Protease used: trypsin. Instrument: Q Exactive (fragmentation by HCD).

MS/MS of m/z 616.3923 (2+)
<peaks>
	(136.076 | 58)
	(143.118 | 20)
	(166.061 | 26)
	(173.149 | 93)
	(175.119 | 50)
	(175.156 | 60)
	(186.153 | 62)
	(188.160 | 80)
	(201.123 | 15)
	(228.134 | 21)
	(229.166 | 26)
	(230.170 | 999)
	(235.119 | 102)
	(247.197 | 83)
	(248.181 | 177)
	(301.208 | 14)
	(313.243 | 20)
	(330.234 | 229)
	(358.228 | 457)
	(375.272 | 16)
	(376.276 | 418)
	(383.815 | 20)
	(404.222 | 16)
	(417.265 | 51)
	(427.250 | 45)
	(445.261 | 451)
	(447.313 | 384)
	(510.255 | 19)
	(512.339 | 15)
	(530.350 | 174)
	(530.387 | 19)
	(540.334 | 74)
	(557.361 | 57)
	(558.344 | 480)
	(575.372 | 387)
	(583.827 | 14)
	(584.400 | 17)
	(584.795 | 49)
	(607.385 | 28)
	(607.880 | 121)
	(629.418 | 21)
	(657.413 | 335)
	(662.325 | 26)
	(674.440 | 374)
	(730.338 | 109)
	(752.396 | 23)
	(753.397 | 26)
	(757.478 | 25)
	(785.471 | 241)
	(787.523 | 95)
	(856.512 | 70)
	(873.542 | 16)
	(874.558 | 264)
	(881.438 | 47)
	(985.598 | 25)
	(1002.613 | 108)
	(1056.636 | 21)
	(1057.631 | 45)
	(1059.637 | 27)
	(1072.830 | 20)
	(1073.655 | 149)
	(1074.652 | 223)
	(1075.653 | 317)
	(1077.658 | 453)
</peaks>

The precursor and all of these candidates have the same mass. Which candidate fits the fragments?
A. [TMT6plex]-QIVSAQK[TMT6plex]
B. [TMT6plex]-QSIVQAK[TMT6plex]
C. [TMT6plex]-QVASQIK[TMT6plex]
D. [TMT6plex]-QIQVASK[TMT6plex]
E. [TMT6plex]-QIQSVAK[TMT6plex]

Option: B; peptide: [TMT6plex]-QSIVQAK[TMT6plex].

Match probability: 99%
Peak labels: {"y1+": 376.276, "y2+": 447.313, "y3+": 575.372, "y4+": 674.440, "y5+": 787.523, "y6+": 874.558, "b1+": 358.228, "b2+": 445.261, "b3+": 558.344, "b4+": 657.413, "b5+": 785.471, "b6+": 856.512, "y3-H2O+": 557.361, "b2-H2O+": 427.250, "b3-H2O+": 540.334, "a1+": 330.234, "a2+": 417.265, "a3+": 530.350, "a4+": 629.418, "a5+": 757.478, "p-H2O++": 607.385, "p-NH3++": 607.880, "internal SI": 201.123, "internal VQ": 228.134, "whole tag": 230.170}